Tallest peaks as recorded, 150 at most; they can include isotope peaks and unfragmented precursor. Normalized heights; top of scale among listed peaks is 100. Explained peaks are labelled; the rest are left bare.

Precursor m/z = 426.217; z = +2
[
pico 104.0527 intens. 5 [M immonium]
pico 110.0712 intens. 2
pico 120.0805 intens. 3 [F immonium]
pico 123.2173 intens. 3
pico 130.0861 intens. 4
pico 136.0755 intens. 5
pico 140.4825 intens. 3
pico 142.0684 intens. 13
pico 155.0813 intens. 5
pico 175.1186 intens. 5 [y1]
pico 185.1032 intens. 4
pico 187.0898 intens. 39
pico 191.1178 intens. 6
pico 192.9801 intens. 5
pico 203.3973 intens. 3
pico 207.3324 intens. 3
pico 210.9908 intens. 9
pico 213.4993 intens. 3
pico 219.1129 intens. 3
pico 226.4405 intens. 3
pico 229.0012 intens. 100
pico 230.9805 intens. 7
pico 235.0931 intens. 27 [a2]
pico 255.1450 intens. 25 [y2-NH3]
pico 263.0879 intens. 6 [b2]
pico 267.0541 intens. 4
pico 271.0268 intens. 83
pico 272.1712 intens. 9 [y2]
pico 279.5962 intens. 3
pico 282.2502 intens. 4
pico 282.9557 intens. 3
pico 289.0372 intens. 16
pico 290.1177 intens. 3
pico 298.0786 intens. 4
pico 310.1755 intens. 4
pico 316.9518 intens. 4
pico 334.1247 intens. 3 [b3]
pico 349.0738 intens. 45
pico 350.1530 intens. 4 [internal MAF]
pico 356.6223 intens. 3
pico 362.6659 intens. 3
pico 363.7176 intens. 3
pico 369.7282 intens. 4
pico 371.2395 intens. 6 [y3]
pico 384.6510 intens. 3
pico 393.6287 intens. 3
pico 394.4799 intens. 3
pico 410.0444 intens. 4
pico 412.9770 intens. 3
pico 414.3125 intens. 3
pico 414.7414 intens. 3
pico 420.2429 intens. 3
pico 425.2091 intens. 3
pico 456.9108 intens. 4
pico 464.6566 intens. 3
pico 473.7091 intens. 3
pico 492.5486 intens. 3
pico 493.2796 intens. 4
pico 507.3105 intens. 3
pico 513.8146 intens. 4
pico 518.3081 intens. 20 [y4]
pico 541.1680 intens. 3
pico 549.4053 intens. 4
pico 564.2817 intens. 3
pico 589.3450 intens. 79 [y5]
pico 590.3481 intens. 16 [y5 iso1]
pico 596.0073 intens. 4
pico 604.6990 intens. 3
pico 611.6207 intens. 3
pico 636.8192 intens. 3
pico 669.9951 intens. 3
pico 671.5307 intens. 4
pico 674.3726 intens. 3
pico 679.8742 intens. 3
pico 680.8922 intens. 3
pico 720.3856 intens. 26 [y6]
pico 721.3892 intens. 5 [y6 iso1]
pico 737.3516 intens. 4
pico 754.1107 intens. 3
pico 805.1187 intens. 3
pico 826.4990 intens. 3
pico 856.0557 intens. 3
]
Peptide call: MMAFVPR [99%]
Modified residues: none | Calculated mass: 850.4194 Da | Bonds covered: 6 of 6 | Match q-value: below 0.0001 | Protein: NAD(P)-binding domain-containing protein (CHLRE_06g300700v5, A0A2K3DR14) | Protein's organism: Chlamydomonas reinhardtii | Residues the ladder does not order: none

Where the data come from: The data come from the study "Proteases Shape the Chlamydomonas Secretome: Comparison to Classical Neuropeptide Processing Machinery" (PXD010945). The sample was sourced from Chlamydomonas reinhardtii. Conditions of this sample: material: soluble secretome of mating gametes; extract: SDS-PAGE gel slice, tryptic digest. The proteins were cleaved with trypsin. The instrument was Orbitrap Fusion.